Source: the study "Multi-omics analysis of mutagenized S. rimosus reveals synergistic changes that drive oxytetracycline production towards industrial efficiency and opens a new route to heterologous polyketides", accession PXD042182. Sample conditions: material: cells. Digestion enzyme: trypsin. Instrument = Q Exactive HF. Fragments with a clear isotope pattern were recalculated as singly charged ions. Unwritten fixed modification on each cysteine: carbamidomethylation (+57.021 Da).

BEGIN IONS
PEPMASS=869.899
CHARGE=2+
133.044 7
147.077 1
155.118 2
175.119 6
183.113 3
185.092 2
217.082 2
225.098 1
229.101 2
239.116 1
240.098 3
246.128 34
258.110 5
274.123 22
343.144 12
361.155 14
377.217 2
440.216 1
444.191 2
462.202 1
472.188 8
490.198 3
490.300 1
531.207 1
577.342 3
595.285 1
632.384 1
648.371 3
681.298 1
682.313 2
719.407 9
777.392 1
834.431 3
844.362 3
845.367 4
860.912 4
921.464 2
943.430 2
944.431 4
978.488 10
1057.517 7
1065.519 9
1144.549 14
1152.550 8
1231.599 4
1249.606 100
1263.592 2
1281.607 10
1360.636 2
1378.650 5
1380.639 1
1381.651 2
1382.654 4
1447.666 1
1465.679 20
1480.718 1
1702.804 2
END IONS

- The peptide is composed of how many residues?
  Number of residues: 17.

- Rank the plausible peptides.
  1. CLSEPSSGSDAASLTTR [99%]

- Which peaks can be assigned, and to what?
  133.04 = a1; 175.12 = y1; 185.09 = PS internal; 217.08 = SE internal; 246.13 = a2; 258.11 = DAA internal; 274.12 = b2; 343.14 = b3-H2O; 361.16 = b3; 377.22 = y3; 462.20 = a4; 472.19 = b4-H2O; 490.20 = b4; 490.30 = y4; 531.21 = PSSGSD internal; 648.37 = y6; 719.41 = y7; 834.43 = y8; 921.46 = y9; 978.49 = y10; 1065.52 = y11; 1152.55 = y12; 1231.60 = y13-H2O; 1249.61 = y13; 1360.64 = y14-H2O; 1378.65 = y14; 1447.67 = y15-H2O; 1465.68 = y15

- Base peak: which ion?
  The signal at m/z 1249.606 is annotated y13: the last 13 residues (PSSGSDAASLTTR), charge 1+.

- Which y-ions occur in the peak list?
  y1, y3, y4, y6, y7, y8, y9, y10, y11, y12, y13, y14 and y15.

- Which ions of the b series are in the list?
  b2, b3 and b4.

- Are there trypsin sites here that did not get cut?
  No missed sites.